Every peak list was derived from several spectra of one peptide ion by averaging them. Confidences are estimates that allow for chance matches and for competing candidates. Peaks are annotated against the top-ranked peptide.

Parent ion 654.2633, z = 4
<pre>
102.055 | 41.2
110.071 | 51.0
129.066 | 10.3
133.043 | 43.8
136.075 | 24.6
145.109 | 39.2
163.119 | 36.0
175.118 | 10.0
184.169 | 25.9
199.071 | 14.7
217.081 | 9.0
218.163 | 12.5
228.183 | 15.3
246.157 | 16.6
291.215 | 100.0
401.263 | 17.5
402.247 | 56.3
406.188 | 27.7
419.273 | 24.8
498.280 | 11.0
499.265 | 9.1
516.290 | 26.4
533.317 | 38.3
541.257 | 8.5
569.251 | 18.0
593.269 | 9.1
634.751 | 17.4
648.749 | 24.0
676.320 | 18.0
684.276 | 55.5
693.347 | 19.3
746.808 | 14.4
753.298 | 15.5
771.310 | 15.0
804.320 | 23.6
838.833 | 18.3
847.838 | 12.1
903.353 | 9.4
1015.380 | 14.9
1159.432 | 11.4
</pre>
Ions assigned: [(291.215, "y(1)+ +K[iTRAQ4plex]"), (419.273, "y(2)+ +Q"), (533.317, "y(3)+ +N"), (693.347, "y(4)+ +C[Carbamidomethyl]"), (246.157, "b(1)+ +[iTRAQ4plex]-T"), (406.188, "b(2)+ +C[Carbamidomethyl]"), (569.251, "b(3)+ +Y"), (684.276, "b(4)+ +D"), (771.310, "b(5)+ +S"), (1015.380, "b(7)+ +ED"), (1159.432, "b(9)+ +SG"), (648.749, "b(10)++ +H"), (401.263, "y(2)-H2O+"), (402.247, "y(2)-NH3+"), (516.290, "y(3)-NH3+"), (676.320, "y(4)-NH3+"), (753.298, "b(5)-H2O+"), (746.808, "b(12)-H3PO4++"), (804.320, "b(13)-H3PO4++"), (847.838, "b(14)-H3PO4++"), (218.163, "a(1)+"), (541.257, "a(3)+"), (199.071, "int SE-H2O"), (217.081, "int SE"), (102.055, "Imm-E"), (110.071, "Imm-H"), (133.043, "Imm-C(cam)"), (136.075, "Imm-Y"), (145.109, "tag ion")]
Sequences that fit: {"[iTRAQ4plex]-TC[Carbamidomethyl]YDSEDSGHLT[Phospho]DSEC[Carbamidomethyl]NQK[iTRAQ4plex]": "medium", "[iTRAQ4plex]-TC[Carbamidomethyl]YDSEDSGHLTDS[Phospho]EC[Carbamidomethyl]NQK[iTRAQ4plex]": "very low"}
The doubt is over which residue is modified.
From protein: Ubiquitin carboxyl-terminal hydrolase 54 (Usp54, Q8BL06)
Residues: 374-392

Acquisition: Source species: Mus musculus. Tandem mass spectra were obtained by HCD.